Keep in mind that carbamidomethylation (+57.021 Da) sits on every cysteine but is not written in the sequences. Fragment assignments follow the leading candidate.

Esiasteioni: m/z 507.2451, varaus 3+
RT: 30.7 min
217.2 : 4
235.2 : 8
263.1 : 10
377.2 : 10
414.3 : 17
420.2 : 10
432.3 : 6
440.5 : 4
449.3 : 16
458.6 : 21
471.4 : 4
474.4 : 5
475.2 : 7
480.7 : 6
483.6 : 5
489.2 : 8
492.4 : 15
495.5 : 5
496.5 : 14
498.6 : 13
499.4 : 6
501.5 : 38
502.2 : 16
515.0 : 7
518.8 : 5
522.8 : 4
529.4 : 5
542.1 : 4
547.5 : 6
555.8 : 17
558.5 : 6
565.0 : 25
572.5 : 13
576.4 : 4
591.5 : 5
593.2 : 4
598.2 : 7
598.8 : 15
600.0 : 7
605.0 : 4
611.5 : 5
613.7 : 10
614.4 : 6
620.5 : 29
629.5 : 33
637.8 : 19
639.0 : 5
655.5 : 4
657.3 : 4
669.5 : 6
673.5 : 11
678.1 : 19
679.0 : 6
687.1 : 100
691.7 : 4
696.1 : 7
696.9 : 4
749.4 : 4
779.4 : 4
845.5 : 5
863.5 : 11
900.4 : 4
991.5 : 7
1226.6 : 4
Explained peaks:
a2: 235.2
b2: 263.1
y3: 377.2
y7 2+: 432.3
y11 3+ or b11 3+: 458.6
y4-H2O: 474.4
y4-NH3: 475.2
y4: 492.4
y8 2+: 496.5
p-H2O 3+: 501.5
b8 2+: 515.0
b4: 529.4
y9-H2O 2+: 555.8
y9 2+: 565.0
b9 2+: 572.5
y5 or y10-H2O 2+: 620.5
y10 2+: 629.5
b10 2+: 637.8
b5: 657.3
y11 2+: 687.1
y6: 749.4
y7-H2O: 845.5
y7: 863.5
b7: 900.4
y8: 991.5
Interpretation: FDEHKNEKDMVK (secure)
Chemical formula: C65H102N18O22S | Calculated monoisotopic mass: 1518.7137 Da | Protein: NADH dehydrogenase [ubiquinone] 1 beta subcomplex subunit 9 (NDUFB9, A0A6J0TX65) | Protein positions: 43-54 | Taxon: Pogona vitticeps | Neutral mass: 1518.713 Da | Order not fixed by the main ion series: V11-K12

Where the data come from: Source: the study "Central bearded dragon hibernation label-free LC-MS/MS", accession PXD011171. Derived from Pogona vitticeps. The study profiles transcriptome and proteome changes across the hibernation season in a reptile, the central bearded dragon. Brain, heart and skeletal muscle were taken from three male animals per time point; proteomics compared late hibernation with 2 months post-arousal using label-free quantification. enzyme=trypsin. The mass spectrometer used for acquisition was Orbitrap Fusion Lumos. Fragment m/z values are accurate only to about 0.5.